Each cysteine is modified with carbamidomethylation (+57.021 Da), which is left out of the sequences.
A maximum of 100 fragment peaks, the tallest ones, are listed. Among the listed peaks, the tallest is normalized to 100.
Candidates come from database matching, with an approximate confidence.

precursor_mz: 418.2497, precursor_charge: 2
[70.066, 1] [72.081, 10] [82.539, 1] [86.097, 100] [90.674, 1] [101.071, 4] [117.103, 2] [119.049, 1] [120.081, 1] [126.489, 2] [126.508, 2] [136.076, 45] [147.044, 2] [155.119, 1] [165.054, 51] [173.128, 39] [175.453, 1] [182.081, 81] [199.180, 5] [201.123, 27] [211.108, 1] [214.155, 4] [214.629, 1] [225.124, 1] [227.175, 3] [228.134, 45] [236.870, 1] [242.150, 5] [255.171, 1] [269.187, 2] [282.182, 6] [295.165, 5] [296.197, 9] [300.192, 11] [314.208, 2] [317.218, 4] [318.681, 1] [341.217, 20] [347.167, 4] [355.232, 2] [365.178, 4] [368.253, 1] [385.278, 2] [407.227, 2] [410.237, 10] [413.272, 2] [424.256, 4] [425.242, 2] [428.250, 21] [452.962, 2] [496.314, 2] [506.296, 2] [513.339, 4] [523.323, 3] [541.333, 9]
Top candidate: SIVQLLY
Confidence: fairly high, 95%
PTMs: none | Theoretical neutral mass: 834.4851 Da | Share of listed intensity explained: 80% | Backbone bonds with an ion: 5 of 6 | From protein: Histidine kinase/HSP90-like ATPase domain-containing protein (SMACR_04445, A0A8S8ZWW4) | Organism: Sordaria macrospora | Observed mass: 834.485 Da | Termini: one end was not made by the enzyme | Residues the ladder does not order: S1-I2
Matched peaks: 72.08 imm. V, 86.10 imm. L/I, 101.07 imm. Q, 136.08 imm. Y, 173.13 a2, 182.08 y1, 199.18 internal-LL-CO, 201.12 b2, 214.16 internal-QL-CO, 227.18 internal-LL, 228.13 internal-VQ, 242.15 internal-QL, 282.18 b3-H2O, 295.17 y2, 300.19 b3, 341.22 internal-IVQ, 355.23 internal-QLL, 410.24 b4-H2O, 428.25 b4, 513.34 a5, 523.32 b5-H2O, 541.33 b5

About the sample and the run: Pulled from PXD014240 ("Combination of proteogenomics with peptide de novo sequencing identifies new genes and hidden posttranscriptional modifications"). Sample source (organism): Sordaria macrospora. Experimental condition: strain: R19027 (wild type); genotype: wild type; genome: PRJNA391581; material: mycelium; time: 7 days; medium: BMM liquid medium; method: trypsin digestion, pH 8. Cleaved with trypsin.